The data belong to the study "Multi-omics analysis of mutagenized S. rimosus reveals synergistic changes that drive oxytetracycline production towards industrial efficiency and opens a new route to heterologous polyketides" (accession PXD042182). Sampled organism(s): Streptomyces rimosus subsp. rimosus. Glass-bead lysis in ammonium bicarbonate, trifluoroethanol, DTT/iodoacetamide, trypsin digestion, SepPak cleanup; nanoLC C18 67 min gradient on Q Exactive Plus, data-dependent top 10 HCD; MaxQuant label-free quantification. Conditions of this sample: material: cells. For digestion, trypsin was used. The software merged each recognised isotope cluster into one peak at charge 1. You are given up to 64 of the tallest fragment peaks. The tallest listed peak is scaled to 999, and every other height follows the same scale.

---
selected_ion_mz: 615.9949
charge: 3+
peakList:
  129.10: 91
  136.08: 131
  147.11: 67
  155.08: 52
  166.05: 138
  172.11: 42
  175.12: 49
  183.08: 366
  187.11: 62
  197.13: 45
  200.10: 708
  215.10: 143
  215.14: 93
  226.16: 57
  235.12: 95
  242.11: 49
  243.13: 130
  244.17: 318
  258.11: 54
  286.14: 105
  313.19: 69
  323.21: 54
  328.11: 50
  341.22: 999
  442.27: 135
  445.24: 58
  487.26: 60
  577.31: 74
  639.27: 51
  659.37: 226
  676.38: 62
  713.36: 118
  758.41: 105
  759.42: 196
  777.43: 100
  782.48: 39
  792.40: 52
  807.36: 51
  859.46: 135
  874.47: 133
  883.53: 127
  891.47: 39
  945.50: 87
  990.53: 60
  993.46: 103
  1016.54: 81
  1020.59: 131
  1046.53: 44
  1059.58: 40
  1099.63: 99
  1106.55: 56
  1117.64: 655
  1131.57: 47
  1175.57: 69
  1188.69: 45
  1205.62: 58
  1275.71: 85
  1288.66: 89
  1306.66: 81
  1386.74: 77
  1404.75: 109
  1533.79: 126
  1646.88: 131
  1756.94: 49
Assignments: [(147.11, "y1+"), (244.17, "y2+"), (341.22, "y3+"), (442.27, "y4+"), (782.48, "y7+"), (883.53, "y8+"), (1020.59, "y9+"), (1117.64, "y10+"), (1188.69, "y11+"), (1275.71, "y12+"), (1404.75, "y13+"), (1533.79, "y14+"), (1646.88, "y15+"), (200.10, "b2+"), (313.19, "b3+"), (129.10, "y1-H2O+"), (226.16, "y2-H2O+"), (323.21, "y3-H2O+"), (1099.63, "y10-H2O+"), (1386.74, "y13-H2O+"), (1756.94, "y16-H2O+"), (183.08, "b2-NH3+"), (172.11, "a2+"), (215.14, "internal-LE-CO"), (235.12, "internal-PH"), (243.13, "internal-LE"), (577.31, "internal-PHTQI"), (676.38, "internal-PHTQIV")]
Peptide matches:
* AQLEESAPHTQIVTPPK - 99%
Modified residues: none
Molecular formula: C81H132N22O27
Monoisotopic mass: 1844.9632 Da
Precursor error: -0.2 ppm
Intensity explained: 63%
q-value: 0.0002
Protein: Chaplin domain-containing protein (SRIMR7_33170, A0ABY3Z9N9)
Protein positions: 224-240
Neutral mass: 1844.963 Da
Residues the ladder does not order: A1-Q2, Q11-V13